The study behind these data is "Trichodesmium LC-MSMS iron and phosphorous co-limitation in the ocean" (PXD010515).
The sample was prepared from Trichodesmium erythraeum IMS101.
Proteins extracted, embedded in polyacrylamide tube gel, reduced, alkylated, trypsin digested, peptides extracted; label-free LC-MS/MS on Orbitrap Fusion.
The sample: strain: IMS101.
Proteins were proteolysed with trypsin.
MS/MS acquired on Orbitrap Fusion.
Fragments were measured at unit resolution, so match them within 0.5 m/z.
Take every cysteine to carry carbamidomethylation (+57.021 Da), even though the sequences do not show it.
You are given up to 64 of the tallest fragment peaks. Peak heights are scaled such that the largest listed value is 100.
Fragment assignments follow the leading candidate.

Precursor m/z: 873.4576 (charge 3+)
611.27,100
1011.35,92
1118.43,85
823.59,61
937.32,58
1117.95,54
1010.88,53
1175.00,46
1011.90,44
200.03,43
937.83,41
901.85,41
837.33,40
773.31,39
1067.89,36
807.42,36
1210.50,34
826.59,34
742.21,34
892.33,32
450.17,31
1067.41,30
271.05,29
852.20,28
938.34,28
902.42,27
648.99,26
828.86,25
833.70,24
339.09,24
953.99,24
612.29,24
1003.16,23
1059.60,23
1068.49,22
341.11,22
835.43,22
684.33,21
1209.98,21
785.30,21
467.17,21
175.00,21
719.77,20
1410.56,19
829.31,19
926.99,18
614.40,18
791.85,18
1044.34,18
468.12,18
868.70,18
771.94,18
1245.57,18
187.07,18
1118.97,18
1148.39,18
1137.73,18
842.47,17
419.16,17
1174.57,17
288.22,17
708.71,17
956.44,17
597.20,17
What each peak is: 175.00 is y(1), 200.03 is b(2), 271.05 is b(3), 467.17 is b(5)-H2O, 611.27 is y(5), 612.29 is y(5) M+1, 773.31 is y(14)(2+), 807.42 is y(22)(3+), 828.86 is y(15)-NH3(2+) or y(15)-H2O(2+), 837.33 is y(15)(2+), 901.85 is y(16)(2+), 937.83 is y(17)(2+), 1011.35 is y(18)(2+), 1067.89 is y(19)(2+), 1118.43 is y(20)(2+), 1175.00 is y(21)(2+), 1210.50 is y(22)(2+), 1245.57 is y(23)(2+)
Leading candidate: QAAITLFAEQPELIRPGGN[+0.9840]AYTTR
Chance of being right: 80%
Not ruled out: QAAITLFAEQ[+0.9840]PELIRPGGNAYTTR 5%
The site of the modification is ambiguous.
Precursor neutral mass: 2617.351 Da